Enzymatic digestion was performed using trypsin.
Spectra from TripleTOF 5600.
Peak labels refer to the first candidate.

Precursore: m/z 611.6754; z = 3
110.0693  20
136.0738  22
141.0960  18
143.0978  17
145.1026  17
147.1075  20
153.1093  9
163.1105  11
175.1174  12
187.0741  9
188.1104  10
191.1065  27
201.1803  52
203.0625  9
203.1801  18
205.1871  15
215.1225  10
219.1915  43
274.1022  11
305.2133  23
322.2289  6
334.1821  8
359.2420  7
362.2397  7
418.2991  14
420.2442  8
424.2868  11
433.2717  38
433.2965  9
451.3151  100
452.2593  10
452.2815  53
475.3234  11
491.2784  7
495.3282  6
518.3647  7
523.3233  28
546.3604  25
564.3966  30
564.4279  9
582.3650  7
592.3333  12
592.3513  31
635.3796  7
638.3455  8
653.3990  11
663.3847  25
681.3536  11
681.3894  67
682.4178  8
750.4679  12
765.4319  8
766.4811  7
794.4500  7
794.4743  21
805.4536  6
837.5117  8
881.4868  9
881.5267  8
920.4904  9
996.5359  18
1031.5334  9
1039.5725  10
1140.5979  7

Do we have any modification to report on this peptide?
Affirmative: an iTRAQ 8-plex tag on the N-terminus and an iTRAQ 8-plex tag on K12.

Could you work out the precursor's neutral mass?
It comes to 1832.004 Da, via (m/z − 1.00728) × 3.

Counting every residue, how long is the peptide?
12 residues.

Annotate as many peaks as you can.
451.3151 y1+, 564.3966 y2+, 750.4679 y4+, 837.5117 y5+, 1039.5725 y7+, 452.2815 b1+, 523.3233 b2+, 681.3894 b4+, 794.4743 b5+, 881.4868 b6+, 996.5359 b7+, 1140.5979 b9+, 592.3333 b3-H2O+, 663.3847 b4-H2O+, 424.2868 a1+, 495.3282 a2+, 582.3650 a3+, 653.3990 a4+, 766.4811 a5+, 274.1022 internal-SGE, 305.2133 whole tag

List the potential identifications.
#1 (+304.21)-FASAISDSGEIK(+304.21), probability 0.99

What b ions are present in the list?
b1, b2, b4, b5, b6, b7 and b9.